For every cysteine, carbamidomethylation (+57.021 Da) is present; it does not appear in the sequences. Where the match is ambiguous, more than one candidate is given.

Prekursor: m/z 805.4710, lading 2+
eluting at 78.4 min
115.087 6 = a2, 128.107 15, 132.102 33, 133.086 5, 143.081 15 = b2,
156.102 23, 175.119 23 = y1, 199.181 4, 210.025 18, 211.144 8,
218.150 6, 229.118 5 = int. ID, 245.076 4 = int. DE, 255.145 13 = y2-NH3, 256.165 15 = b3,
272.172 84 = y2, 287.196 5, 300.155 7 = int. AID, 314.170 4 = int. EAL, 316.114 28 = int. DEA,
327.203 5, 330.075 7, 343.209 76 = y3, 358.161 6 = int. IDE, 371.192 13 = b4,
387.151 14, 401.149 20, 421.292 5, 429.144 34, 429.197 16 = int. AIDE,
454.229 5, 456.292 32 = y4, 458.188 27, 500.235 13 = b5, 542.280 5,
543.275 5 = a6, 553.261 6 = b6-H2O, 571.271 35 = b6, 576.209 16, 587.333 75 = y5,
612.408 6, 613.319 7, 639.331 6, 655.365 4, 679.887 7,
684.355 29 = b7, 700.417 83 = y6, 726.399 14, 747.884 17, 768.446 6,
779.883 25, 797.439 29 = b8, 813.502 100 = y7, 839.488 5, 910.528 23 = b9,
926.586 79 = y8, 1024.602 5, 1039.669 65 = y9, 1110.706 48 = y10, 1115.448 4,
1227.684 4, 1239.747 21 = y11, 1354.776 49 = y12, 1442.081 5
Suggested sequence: AAIDEALLLLMLAPR, firm
Mods: none | Elemental formula: C73H128N18O20S | Calculated mass: 1608.9273 Da | Cleavages seen: 13 of 14 | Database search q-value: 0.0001 | Organism: Synechocystis sp. | Neutral mass: 1608.927 Da | Residues the ladder does not order: none

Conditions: Sampled organism(s): Synechocystis sp. PCC 6803 substr. GT-I. Bead-beating lysis in 8 M urea/TEAB, DTT/CAA reduction-alkylation, Lys-C then trypsin digestion, C18 Sep-Pak cleanup; nanoLC on 50 cm C18 column, 90 min gradient, Q Exactive HF data-dependent Top 8 acquisition. Recorded for this sample: strain: PCC 6803 substrain GT-I; material: cells; medium: BG-11; setting: turbidostat photobioreactor, artificial day-night light regime, 7% CO2. Peptides were generated by digestion with trypsin. Tandem mass spectra were obtained on Q Exactive HF by means of HCD fragmentation.